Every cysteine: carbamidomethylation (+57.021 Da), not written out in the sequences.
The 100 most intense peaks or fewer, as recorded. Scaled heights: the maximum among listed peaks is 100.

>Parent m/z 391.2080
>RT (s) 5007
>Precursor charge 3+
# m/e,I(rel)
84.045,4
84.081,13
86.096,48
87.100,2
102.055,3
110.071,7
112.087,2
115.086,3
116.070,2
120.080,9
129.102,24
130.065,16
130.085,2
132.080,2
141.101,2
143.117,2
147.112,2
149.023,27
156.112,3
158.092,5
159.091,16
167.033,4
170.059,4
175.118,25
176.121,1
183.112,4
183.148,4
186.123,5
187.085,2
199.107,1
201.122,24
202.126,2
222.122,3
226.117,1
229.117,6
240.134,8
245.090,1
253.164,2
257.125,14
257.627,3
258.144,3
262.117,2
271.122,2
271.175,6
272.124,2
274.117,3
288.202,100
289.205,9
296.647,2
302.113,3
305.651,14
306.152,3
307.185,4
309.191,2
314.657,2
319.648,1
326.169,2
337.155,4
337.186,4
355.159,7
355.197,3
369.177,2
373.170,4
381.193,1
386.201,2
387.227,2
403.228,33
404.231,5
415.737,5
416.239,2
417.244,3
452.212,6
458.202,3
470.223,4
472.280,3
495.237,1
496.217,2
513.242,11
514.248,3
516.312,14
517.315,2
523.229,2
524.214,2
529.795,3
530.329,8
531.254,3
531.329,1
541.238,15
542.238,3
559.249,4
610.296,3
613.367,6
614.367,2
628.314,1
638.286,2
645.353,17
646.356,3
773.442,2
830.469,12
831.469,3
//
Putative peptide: EKDWPLDIR
Posterior probability: 99%
PTMs: none
Chemical formula: C53H82N14O16
Monoisotopic mass: 1170.6033 Da
Matched intensity: 57%
Protein's organism: Mytilus edulis
Order not fixed by the main ion series: E1-K2
Peak assignments:
y2 288.202
imm(L/I) 86.096
y3 403.228
y1 175.118
internal LD-28 201.122
imm(W) 159.091
b4-18 541.238
y4 516.312
imm(K-17) 84.081
y2 iso1 289.205
b2-18 240.134
b3-18 355.159
y5 613.367
y2-17 271.175
internal LD 229.117
y3 iso1 404.231
y1-17 158.092
y5^2 307.185
b4 559.249
imm(E-18) 84.045
b3 373.170
a1 102.055
b4-18 iso1 542.238
a4 531.254
internal DW 302.113
b2 258.144
internal DW-28 274.117
y4 iso1 517.315
b5-18 638.286
internal PLD 326.169
y3-17 386.201
internal LD-28 iso1 202.126
y5 iso1 614.367
b4-18^2 271.122
imm(R-17) 112.087
imm(L/I) iso1 87.100
b5-18^2 319.648
y1 iso1 176.121

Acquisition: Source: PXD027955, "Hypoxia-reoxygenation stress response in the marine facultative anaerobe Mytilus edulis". The sample comes from Mytilus edulis. Proteolysis was carried out with trypsin. Recorded on Q Exactive.